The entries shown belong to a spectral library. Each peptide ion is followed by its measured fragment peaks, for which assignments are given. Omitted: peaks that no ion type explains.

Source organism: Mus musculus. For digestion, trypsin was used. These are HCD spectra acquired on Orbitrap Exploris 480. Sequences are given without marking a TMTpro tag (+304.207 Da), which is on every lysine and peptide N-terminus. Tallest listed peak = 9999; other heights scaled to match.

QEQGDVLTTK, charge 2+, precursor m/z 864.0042
305.215 6490 intact tag,
433.275 7258 b1,
451.323 9070 y1,
534.324 2682 a2,
552.370 9113 y2,
562.319 6157 b2,
653.418 9642 y3,
690.378 4535 b3,
747.399 2820 b4,
766.501 6961 y4,
961.494 9999 b6,
1037.619 5085 y7,
1074.583 7044 b7,
1157.609 2005 b8-H2O,
1175.633 2048 b8,
1294.717 1815 y9
Posterior probability: 0.99

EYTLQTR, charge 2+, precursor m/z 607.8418
136.076 1343 Imm-Y,
158.093 3772 y1-NH3,
175.120 9999 y1,
259.141 2463 y2-NH3,
276.168 1293 y2,
305.215 2068 intact tag,
404.228 2271 y3,
434.259 3736 b1,
506.263 934 internal YTLQ,
517.311 2189 y4,
597.323 3743 b2,
618.359 2260 y5,
680.360 2394 b3-H2O,
698.371 9120 b3,
781.423 6800 y6,
811.456 4535 b4,
939.517 1527 b5
Posterior probability: 0.99

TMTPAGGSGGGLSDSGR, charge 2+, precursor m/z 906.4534
158.093 659 y1-NH3,
175.120 2505 y1,
215.115 361 y2-NH3,
232.142 438 y2,
302.147 372 y3-NH3,
305.216 1148 intact tag,
319.174 9999 y3,
378.269 323 a1,
406.264 3006 b1,
509.312 528 a2,
537.305 3351 b2,
610.358 1297 a3,
620.341 636 b3-H2O,
638.354 7057 b3,
691.339 747 y7,
778.454 376 a5,
788.357 386 y9-NH3,
805.384 964 y9,
806.444 838 b5,
892.415 441 y10,
897.446 1650 precursor-H2O^2,
949.437 834 y11,
1006.458 1169 y12,
1007.526 360 b8,
1077.496 828 y13,
1156.537 493 y14-H2O,
1157.529 1287 y14-NH3,
1174.549 9882 y14,
1178.586 608 b11,
1275.598 2507 y15,
1291.660 499 b12,
1406.637 2439 y16,
1493.732 912 b14
Posterior probability: 0.99